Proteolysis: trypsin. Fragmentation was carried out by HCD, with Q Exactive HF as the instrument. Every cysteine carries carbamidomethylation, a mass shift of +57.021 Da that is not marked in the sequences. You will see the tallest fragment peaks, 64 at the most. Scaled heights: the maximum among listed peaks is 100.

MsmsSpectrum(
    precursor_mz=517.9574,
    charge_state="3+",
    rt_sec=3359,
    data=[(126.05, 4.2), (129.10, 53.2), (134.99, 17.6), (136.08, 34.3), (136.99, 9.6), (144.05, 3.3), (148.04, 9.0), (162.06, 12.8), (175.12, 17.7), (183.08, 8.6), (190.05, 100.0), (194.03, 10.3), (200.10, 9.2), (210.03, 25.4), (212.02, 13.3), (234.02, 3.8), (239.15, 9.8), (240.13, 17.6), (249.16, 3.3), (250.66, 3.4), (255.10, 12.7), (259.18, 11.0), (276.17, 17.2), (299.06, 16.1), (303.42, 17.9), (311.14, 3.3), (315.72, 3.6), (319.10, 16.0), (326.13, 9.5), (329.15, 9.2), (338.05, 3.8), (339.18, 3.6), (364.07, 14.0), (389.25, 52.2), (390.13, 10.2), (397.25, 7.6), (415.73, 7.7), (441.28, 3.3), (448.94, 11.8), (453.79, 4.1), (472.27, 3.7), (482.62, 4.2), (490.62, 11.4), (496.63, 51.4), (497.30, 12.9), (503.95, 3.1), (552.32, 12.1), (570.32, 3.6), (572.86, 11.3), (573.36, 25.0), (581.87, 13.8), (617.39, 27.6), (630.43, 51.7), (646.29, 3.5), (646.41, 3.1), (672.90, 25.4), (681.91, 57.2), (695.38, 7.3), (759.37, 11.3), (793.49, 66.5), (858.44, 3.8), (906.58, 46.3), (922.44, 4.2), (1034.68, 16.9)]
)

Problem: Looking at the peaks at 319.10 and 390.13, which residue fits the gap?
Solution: Gap: 71.03 | Match: alanine (A) | Residue mass: 71.04

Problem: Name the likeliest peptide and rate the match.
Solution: (+42.01)-M(+15.99)EAQKLYIKITR (99%)

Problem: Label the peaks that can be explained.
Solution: 136.08 [imm(Y)] | 162.06 [a1] | 175.12 [y1] | 190.05 [b1] | 200.10 [internal AQ] | 250.66 [y4-NH3 2+] | 255.10 [b2-CH4SO] | 259.18 [y4 2+] | 276.17 [y2] | 311.14 [internal EAQ-H2O] | 315.72 [y5 2+] | 319.10 [b2] | 326.13 [b3-CH4SO] | 329.15 [internal EAQ] | 389.25 [y3] | 390.13 [b3] | 397.25 [y6 2+] | 441.28 [internal AQKL] | 453.79 [y7 2+] | 496.63 [precursor-CH4SO 3+] | 572.86 [y9-H2O 2+] | 573.36 [y9-NH3 2+] | 581.87 [y9 2+] | 617.39 [y10 2+] | 630.43 [y5] | 646.29 [b5] | 672.90 [y11-H2O 2+] | 681.91 [y11 2+] | 695.38 [b6-CH4SO] | 759.37 [b6] | 793.49 [y6] | 858.44 [b7-CH4SO] | 906.58 [y7] | 922.44 [b7] | 1034.68 [y8]

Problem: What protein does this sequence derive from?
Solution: Msl-2, isoform A (Dvir\msl-2, B4LSG7), residues 1 to 12 (other genes whose proteins hold it: 1).

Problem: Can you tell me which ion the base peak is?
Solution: m/z 190.05: b1, the first residue (M), charge 1+.

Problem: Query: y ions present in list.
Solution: y1, y2, y3, y4, y5, y6, y7, y8, y9, y10 and y11.